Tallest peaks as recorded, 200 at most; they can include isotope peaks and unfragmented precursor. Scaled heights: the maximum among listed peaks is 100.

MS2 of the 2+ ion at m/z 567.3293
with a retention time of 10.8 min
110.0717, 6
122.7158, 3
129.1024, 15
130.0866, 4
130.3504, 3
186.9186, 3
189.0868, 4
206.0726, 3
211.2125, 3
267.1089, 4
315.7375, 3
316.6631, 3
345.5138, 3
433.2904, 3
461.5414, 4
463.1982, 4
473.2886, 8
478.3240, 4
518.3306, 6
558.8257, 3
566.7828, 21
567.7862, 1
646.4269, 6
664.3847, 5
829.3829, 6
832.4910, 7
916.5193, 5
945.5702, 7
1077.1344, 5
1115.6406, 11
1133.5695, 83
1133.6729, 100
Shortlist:
- STLDAKATKAK (0.99)
Modifications: none
Formula: C48H88N14O17
Calculated monoisotopic mass: 1132.6452 Da
Mass error: -1.0 ppm
Share of listed intensity explained: 19%
Cleavages seen: 5 of 10
Species: Homo sapiens
Observed mass: 1132.644 Da
Residues the ladder does not order: S1-T2, D4-A5, A7-K9, A10-K11
What each peak is: y5 518.3306 | y6 646.4269 | y8 832.4910 | y9 945.5702 | y9++ 473.2886 | b2 189.0868 | b9 916.5193 | y1-H2O 129.1024 | y1-NH3 130.0866 | precursor-NH3++ 558.8257

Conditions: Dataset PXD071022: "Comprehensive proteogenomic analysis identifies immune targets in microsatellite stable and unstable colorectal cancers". Species sampled: Homo sapiens. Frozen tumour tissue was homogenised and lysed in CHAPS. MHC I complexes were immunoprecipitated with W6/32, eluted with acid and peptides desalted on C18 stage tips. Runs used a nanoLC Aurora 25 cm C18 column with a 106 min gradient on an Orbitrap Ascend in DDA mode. Experimental condition: material: primary tumor tissue (colon); clinical group: colorectal adenocarcinoma; extract: HLA class I peptides (W6/32 immunoprecipitation). The peptides were not produced by a protease digestion step. Instrument: Orbitrap Ascend.